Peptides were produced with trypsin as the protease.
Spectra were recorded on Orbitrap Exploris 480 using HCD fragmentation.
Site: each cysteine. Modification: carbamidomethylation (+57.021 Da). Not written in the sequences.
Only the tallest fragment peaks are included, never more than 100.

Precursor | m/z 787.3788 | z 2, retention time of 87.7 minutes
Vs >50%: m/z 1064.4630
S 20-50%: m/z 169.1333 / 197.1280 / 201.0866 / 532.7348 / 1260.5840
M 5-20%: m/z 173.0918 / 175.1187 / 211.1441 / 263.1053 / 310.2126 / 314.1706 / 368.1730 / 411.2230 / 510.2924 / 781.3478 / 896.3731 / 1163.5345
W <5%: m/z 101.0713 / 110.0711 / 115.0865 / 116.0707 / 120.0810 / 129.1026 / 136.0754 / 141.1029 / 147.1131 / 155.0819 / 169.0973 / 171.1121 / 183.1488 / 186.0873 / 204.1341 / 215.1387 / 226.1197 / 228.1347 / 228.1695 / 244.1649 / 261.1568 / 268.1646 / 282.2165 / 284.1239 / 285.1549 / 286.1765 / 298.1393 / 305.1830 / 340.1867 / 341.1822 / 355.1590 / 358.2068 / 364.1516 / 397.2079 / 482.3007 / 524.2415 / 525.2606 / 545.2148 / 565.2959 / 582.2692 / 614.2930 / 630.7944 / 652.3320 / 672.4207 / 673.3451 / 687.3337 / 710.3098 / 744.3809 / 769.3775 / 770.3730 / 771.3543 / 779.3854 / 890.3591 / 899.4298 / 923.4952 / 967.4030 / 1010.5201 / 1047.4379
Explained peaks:
- y1, 175.12
- y4, 524.24
- y6, 710.31
- y7, 781.35
- y8, 896.37
- y9, 967.40
- y10, 1064.46
- y10²⁺, 532.73
- y11, 1163.53
- y11²⁺, 582.27
- y12, 1260.58
- y12²⁺, 630.79
- y13²⁺, 687.33
- b2, 201.09
- b3, 314.17
- b4, 411.22
- b5, 510.29
- y10-NH3, 1047.44
- a2, 173.09
- a3, 286.18
- PA-CO internal, 141.10
- PA internal, 169.10
- PV-CO internal, 169.13
- LP-CO internal, 183.15
- PV internal, 197.13
- LP internal, 211.14
- VPA internal, 268.16
- PAD internal, 284.12
- LPV internal, 310.21
- ELP internal, 340.19
- PADA internal, 355.16
- ESF internal, 364.15
- imm(F), 120.08
Likeliest peptide: AELPVPADAGESFDR
Confidence: 80%
Alternatives: AELPVPADAGDSFER 20%
The evidence is split between these peptides.
Observed mass: 1572.743 Da